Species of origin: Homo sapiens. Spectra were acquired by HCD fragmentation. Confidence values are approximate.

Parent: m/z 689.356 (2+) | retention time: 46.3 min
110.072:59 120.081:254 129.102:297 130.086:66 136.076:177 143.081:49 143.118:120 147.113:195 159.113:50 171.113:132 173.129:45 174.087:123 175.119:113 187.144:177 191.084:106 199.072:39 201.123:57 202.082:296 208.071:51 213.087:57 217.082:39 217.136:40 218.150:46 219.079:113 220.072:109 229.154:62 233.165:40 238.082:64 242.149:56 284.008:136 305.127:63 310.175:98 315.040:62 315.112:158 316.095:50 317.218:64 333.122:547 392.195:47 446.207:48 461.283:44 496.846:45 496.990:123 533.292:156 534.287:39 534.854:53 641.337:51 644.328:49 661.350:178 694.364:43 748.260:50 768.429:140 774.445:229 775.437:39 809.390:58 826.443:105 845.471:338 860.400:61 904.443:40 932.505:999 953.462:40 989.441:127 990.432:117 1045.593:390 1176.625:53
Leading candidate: NSMLSAIQSEVAK
Confidence in the match: high, 99%
Chemical formula: C57H100N16O21S
Theoretical neutral mass: 1376.6970 Da
Species: Homo sapiens
Precursor neutral mass: 1376.697 Da
Order taken from the database: N1-S2, A6-I7, S9-E10
Marked peaks:
| m/z | ion |
|---|---|
| 147.113 | y(1)+ |
| 218.150 | y(2)+ |
| 317.218 | y(3)+ |
| 533.292 | y(5)+ |
| 661.350 | y(6)+ |
| 845.471 | y(8)+ |
| 932.505 | y(9)+ |
| 1045.593 | y(10)+ |
| 1176.625 | y(11)+ |
| 202.082 | b(2)+ |
| 333.122 | b(3)+ |
| 446.207 | b(4)+ |
| 129.102 | y(1)-H2O+ |
| 130.086 | y(1)-NH3+ |
| 201.123 | y(2)-NH3+ |
| 644.328 | y(6)-NH3+ |
| 315.112 | b(3)-H2O+ |
| 316.095 | b(3)-NH3+ |
| 174.087 | a(2)+ |
| 305.127 | a(3)+ |
| 143.118 | VA-CO internal |
| 171.113 | VA internal |
| 191.084 | SM-CO internal |
| 199.072 | SE-H2O internal |
| 217.082 | SE internal |
| 219.079 | SM internal |
| 242.149 | IQ internal |